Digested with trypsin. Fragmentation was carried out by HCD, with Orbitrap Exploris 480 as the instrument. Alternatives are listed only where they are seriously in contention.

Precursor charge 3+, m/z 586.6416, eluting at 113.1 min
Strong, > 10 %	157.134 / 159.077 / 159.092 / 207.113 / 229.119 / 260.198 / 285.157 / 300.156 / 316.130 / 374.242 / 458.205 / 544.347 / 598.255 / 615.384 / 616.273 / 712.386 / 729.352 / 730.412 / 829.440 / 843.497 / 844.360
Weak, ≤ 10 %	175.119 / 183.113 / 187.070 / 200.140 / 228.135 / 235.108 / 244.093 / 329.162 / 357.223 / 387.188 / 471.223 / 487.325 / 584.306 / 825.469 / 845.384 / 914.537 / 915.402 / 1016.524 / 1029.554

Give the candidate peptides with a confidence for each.
AAWESALDALDAGINLK, probability 0.99

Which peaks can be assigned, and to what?
159.08 -> int SA | 159.09 -> imm. W | 187.07 -> int DA | 200.14 -> int IN-CO | 228.14 -> int IN | 229.12 -> int LD | 244.09 -> int DAG | 260.20 -> y2 | 285.16 -> int GIN | 300.16 -> int ALD | 316.13 -> int WE | 329.16 -> b3 | 374.24 -> y3 | 387.19 -> int SALD | 458.21 -> b4 | 487.33 -> y4 | 544.35 -> y5 | 615.38 -> y6 | 616.27 -> b6 | 729.35 -> b7 | 730.41 -> y7 | 843.50 -> y8 | 914.54 -> y9 | 1029.55 -> y10

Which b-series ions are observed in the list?
b3, b4, b6 and b7.